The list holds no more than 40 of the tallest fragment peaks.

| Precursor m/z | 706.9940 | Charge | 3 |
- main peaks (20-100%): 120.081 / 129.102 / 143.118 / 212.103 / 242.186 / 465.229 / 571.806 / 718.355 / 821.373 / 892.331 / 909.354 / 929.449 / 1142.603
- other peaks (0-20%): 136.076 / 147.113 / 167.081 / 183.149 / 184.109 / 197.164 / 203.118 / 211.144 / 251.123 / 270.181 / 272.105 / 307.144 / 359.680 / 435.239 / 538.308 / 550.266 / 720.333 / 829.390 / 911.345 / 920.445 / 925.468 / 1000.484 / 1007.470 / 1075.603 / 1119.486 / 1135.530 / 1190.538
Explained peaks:
- Imm-F, 120.081
- y1-H2O+, 129.102
- y1+, 147.113
- b2+, 272.105
- y2+, 307.144
- y6++, 359.680
- y3+, 435.239
- y8++, 465.229
- y4+, 550.266
- y6+, 718.355
- b8-NH3+, 892.331
- b8+, 909.354
- y8+, 929.449
- y9+, 1000.484
- b10+, 1119.486
- b11+, 1190.538
Putative IDs:
1) C(pyrocam)KDGFFGNPLAPNPADKC(cam)K (70%)

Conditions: The sample originates from Homo sapiens. Recorded for this sample: strain: LN308 glioblastoma cell line; material: conditioned medium (secretome); medium: serum-free DMEM; extract: ethanol-precipitated proteins, tryptic digest. Digestion enzyme: trypsin. MS/MS on Q Exactive, fragmentation by HCD.